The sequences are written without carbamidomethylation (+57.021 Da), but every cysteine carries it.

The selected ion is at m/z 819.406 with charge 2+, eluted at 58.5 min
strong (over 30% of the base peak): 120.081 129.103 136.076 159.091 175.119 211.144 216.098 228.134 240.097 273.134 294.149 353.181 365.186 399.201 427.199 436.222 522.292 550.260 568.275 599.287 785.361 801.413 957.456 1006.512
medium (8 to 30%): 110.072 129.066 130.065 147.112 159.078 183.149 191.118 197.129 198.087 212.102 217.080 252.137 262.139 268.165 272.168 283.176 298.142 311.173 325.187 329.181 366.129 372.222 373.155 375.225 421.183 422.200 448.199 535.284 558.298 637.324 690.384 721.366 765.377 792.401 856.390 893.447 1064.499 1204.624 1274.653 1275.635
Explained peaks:
- 129.10: y1-H2O
- 136.08: imm(Y)
- 147.11: y1
- 159.09: imm(W)
- 212.10: a2
- 240.10: b2
- 294.15: y2
- 311.17: internal INT-H2O
- 325.19: a3
- 329.18: internal INT
- 353.18: b3
- 365.19: y3
- 372.22: y4-CH4SO
- 436.22: y4
- 535.28: y5-CH4SO
- 550.26: b5-H2O
- 568.28: b5
- 599.29: y5
- 721.37: y6-CH4SO
- 765.38: b7-NH3
- 785.36: y6
- 792.40: y7-CH4SO
- 856.39: y7
- 893.45: y8-CH4SO
- 957.46: y8
Leading candidate: (pyro)-QQINTLTAWYAAM(ox)K
Conf.: 99%
Formula: C74H112N18O22S | Calculated monoisotopic mass: 1636.7919 Da | Intensity explained: 47% | Cleavages seen: 11 of 13 | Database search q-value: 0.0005 | Residues whose order the peaks leave open: Q1-Q2, N4-T5

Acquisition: Digestion was done with trypsin. For these measurements the instrument was Q Exactive and fragmentation was done by HCD.